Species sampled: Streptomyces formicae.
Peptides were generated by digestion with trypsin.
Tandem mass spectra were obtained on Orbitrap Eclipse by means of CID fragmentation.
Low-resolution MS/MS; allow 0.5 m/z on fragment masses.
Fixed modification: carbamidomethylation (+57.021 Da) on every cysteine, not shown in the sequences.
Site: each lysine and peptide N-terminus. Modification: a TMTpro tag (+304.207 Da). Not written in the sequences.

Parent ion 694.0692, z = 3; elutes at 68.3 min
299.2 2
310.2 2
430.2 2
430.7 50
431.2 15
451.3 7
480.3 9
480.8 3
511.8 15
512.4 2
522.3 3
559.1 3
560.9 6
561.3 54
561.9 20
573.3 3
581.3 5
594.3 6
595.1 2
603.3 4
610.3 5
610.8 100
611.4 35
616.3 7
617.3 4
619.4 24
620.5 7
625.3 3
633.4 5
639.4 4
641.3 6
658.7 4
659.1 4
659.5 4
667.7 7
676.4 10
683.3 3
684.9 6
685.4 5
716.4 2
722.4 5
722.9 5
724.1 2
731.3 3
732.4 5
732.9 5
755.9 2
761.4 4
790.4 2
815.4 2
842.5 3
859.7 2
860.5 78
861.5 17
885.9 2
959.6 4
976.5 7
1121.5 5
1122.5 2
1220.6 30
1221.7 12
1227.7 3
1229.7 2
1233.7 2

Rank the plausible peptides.
VPYGTEAVVPSGPAK
Match confidence: 0.99

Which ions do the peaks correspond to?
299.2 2 unassigned
310.2 2 y3^2
430.2 2 unassigned
430.7 50 y6^2
431.2 15 unassigned
451.3 7 y1
480.3 9 y7^2
480.8 3 unassigned
511.8 15 b7^2
512.4 2 unassigned
522.3 3 y2
559.1 3 unassigned
560.9 6 unassigned
561.3 54 b8^2
561.9 20 unassigned
573.3 3 unassigned
581.3 5 unassigned
594.3 6 unassigned
595.1 2 unassigned
603.3 4 unassigned
610.3 5 unassigned
610.8 100 b9^2
611.4 35 unassigned
616.3 7 unassigned
617.3 4 unassigned
619.4 24 y3
620.5 7 y3 iso1
625.3 3 unassigned
633.4 5 unassigned
639.4 4 unassigned
641.3 6 unassigned
658.7 4 unassigned
659.1 4 unassigned
659.5 4 unassigned
667.7 7 unassigned
676.4 10 y4
683.3 3 unassigned
684.9 6 unassigned
685.4 5 unassigned
716.4 2 unassigned
722.4 5 unassigned
722.9 5 unassigned
724.1 2 unassigned
731.3 3 unassigned
732.4 5 unassigned
732.9 5 unassigned
755.9 2 unassigned
761.4 4 unassigned
790.4 2 y13^2
815.4 2 unassigned
842.5 3 y6-18
859.7 2 unassigned
860.5 78 y6
861.5 17 y6 iso1
885.9 2 unassigned
959.6 4 y7
976.5 7 unassigned
1121.5 5 b8
1122.5 2 b8 iso1
1220.6 30 b9
1221.7 12 b9 iso1
1227.7 3 unassigned
1229.7 2 unassigned
1233.7 2 unassigned

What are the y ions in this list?
y1, y2, y3, y4, y6, y7 and y13.